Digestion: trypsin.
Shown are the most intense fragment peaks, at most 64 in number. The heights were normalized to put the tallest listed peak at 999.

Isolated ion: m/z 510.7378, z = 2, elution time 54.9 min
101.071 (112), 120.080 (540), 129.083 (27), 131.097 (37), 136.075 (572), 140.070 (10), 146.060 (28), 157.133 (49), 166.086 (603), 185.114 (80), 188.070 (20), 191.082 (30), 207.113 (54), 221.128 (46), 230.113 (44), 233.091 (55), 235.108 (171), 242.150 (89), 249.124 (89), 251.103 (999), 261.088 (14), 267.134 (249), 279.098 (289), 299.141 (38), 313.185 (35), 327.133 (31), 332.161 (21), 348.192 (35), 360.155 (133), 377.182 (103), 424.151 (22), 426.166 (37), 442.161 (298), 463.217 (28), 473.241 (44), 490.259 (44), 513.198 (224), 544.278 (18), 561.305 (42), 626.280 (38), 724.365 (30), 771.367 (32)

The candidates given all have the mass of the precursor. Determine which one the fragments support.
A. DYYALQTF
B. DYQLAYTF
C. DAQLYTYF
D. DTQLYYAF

A, DYYALQTF.

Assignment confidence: 99%
Identified fragments: 166.086 = y1 | 267.134 = y2 | 279.098 = b2 | 442.161 = b3 | 513.198 = b4 | 626.280 = b5 | 249.124 = y2-H2O | 377.182 = y3-H2O | 561.305 = y5-H2O | 724.365 = y6-H2O | 261.088 = b2-H2O | 424.151 = b3-H2O | 251.103 = a2 | 207.113 = int YA-CO | 230.113 = int QT | 235.108 = int YA | 242.150 = int LQ | 299.141 = int YY-CO | 313.185 = int ALQ | 327.133 = int YY | 348.192 = int YAL | 101.071 = Q immonium | 120.080 = F immonium | 136.075 = Y immonium